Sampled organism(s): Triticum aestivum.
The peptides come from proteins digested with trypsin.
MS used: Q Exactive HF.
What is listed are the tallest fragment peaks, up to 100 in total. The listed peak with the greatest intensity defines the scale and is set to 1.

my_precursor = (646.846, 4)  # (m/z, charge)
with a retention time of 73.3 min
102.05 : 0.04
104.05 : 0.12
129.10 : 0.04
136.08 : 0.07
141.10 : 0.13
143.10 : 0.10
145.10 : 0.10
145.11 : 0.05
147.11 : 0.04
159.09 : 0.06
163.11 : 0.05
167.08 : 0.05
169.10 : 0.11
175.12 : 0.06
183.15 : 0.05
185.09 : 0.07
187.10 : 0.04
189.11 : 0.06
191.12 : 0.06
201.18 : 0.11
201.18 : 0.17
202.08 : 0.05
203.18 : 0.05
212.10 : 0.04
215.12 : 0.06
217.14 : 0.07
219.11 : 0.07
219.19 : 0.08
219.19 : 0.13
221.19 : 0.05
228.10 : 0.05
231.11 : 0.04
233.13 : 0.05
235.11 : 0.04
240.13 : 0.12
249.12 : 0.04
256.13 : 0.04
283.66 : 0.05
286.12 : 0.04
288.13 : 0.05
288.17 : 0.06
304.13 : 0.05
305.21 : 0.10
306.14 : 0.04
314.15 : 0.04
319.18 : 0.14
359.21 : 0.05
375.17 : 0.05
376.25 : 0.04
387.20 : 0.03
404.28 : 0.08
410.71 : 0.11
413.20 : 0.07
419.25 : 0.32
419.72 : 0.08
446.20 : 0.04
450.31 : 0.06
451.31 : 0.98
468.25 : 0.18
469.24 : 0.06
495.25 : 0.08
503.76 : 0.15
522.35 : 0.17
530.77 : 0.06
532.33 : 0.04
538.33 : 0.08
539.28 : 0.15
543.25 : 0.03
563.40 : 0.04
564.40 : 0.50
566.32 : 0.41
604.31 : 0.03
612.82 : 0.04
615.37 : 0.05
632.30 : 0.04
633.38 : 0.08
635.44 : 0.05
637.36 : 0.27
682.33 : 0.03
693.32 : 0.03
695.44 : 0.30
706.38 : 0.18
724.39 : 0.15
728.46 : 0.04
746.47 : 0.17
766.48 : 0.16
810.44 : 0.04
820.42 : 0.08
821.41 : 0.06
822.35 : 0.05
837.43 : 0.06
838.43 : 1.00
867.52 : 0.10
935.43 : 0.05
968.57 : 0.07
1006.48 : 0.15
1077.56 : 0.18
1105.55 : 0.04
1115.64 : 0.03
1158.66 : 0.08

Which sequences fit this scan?
[iTRAQ8plex]-NFASNPAAFSSAFTTAMIK[iTRAQ8plex]
Match confidence: secure, 99%

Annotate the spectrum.
immonium M at 104.05, int PA-CO at 141.10, int PA at 169.10, int FA-CO at 191.12, int SN at 202.08, int NP at 212.10, int FA at 219.11, int FT-H2O at 231.11, int FS at 235.11, int PAA at 240.13, int FT at 249.12, int TAM-H2O at 286.12, int FAS-H2O at 288.13, int TAM at 304.13, tag ion at 305.21, int FAS at 306.14, int PAAF at 387.20, b1 at 419.25, y1 at 451.31, a2 at 538.33, y2 at 564.40, b2 at 566.32, b3 at 637.36, y3 at 695.44, b4-H2O at 706.38, b4 at 724.39, y4 at 766.48, a5 at 810.44, b5-H2O at 820.42, b5 at 838.43, y5 at 867.52, y6 at 968.57, b8 at 1077.56, y7 at 1115.64
Probable second peptide in the scan: [iTRAQ8plex]-VQTLPLSDFLAK[iTRAQ8plex], charge 3, m/z 647.39; its peaks: y2 at 522.35, b2 at 532.33, b3 at 633.38, y3 at 635.44, b4 at 746.47, b8 at 1158.66